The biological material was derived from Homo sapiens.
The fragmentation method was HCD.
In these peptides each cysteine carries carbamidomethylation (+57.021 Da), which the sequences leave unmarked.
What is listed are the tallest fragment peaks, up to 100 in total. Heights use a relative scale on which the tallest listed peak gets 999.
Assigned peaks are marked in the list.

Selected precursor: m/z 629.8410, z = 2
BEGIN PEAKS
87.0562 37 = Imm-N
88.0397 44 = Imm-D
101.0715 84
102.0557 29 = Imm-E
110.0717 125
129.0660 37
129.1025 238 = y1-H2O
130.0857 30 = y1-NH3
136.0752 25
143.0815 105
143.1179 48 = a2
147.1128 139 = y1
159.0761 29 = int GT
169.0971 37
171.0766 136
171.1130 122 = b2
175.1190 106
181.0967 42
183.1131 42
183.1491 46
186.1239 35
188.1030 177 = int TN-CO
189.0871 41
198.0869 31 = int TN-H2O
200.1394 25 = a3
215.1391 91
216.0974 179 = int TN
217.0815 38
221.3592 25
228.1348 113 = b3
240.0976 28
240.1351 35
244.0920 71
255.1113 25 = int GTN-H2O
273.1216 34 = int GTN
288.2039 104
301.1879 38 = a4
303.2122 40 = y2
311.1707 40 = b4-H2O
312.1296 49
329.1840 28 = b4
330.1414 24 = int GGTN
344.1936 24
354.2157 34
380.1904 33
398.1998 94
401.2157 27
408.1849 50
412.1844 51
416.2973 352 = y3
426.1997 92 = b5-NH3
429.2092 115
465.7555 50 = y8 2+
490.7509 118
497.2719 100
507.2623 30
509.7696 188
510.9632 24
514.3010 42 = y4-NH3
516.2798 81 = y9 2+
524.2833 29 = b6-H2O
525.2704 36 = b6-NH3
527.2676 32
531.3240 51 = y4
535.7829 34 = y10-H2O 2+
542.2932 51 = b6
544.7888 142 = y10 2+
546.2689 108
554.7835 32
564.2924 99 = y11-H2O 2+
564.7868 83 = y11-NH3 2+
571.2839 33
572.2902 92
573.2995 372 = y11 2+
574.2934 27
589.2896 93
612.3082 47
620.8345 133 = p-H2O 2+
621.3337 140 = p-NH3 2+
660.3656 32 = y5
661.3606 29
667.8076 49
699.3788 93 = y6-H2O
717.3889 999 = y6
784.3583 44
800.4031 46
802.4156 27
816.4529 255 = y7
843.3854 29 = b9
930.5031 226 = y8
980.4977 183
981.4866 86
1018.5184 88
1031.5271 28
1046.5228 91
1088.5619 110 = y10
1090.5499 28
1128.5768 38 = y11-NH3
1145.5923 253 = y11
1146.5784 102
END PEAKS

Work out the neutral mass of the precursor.
1257.667 Da. Working: subtract the proton mass 1.00728 from the m/z, then multiply by 2.

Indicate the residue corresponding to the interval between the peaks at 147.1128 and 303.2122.
The distance between the peaks is 156.0994, which fits the residue mass of arginine (R), 156.1011.

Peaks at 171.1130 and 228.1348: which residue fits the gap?
The match is glycine (G): gap 57.0218, residue mass 57.0215.

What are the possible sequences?
IGGTNVGEDIRK
ID confidence: almost certain, 99%

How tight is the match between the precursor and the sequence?
The calculated m/z is 629.8411, so the error is -0.2 ppm.

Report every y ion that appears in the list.
y1, y2, y3, y4, y5, y6, y7, y8, y9, y10 and y11.

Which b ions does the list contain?
b2, b3, b4, b6 and b9.